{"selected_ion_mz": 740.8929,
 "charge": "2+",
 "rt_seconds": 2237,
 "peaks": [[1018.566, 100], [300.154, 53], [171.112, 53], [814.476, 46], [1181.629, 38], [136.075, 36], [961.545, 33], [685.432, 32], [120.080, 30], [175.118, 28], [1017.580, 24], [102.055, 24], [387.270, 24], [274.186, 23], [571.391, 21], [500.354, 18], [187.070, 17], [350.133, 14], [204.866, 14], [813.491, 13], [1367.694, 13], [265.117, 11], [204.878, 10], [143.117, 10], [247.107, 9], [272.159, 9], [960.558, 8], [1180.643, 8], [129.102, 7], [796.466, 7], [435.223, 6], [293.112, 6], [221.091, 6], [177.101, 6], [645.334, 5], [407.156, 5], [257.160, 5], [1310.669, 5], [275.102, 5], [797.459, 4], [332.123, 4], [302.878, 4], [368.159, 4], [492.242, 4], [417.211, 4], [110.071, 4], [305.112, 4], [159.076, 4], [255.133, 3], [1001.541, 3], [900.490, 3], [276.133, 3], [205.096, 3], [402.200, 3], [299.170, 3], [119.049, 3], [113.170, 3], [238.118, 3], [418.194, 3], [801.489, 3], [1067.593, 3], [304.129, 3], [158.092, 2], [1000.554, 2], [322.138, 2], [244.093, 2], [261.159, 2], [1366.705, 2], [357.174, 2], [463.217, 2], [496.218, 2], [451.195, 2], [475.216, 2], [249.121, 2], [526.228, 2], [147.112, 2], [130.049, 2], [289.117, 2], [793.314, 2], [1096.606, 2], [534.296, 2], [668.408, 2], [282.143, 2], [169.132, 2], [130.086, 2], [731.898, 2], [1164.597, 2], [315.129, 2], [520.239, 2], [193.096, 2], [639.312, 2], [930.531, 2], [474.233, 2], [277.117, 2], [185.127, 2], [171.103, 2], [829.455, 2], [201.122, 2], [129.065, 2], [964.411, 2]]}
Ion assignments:
102.06  immonium E
120.08  immonium F
136.08  immonium Y
143.12  a2
158.09  y1-NH3
159.08  internal-GE-CO
171.11  b2
175.12  y1
177.10  internal-GF-CO
185.13  internal-AI
187.07  internal-GE
193.10  internal-YG-CO
205.10  internal-GF
221.09  internal-YG
244.09  internal-Q[+0.9840]N
249.12  internal-FQ[+0.9840]-CO
257.16  y2-NH3
265.12  internal-EY-CO
272.16  a3
274.19  y2
275.10  internal-EY-H2O
277.12  internal-FQ[+0.9840]
282.14  b3-H2O
293.11  internal-EY
299.17  internal-NAI
300.15  b3
315.13  internal-Q[+0.9840]NA
332.12  internal-GEY-H2O
350.13  internal-GEY
368.16  internal-YGF
387.27  y3
407.16  internal-GEYG
435.22  a4
463.22  b4
492.24  a5
500.35  y4
520.24  b5
571.39  y5
668.41  y6-NH3
685.43  y6
814.48  y7
961.55  y8
1001.54  y9-NH3
1018.57  y9
1164.60  y10-NH3
1181.63  y10
1310.67  y11
1367.69  y12
What it could be:
  LGEYGFQ[+0.9840]NAILVR, 50%
  LGEYGFQ[+0.9840]NALIVR, 50%
The I/L forms fit the peaks equally well.
Measured neutral mass: 1479.771 Da

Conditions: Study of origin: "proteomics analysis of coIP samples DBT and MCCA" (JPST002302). Organism: Mus musculus. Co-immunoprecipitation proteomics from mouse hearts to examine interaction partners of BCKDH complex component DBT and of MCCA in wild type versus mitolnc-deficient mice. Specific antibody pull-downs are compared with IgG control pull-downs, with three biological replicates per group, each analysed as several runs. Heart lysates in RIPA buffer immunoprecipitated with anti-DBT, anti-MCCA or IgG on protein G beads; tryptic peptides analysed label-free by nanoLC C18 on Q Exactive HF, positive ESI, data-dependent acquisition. Sample details: genotype: wild type; treatment: anti-DBT antibody pull-down. Digestion of the proteins employed trypsin. Fragmentation method: HCD.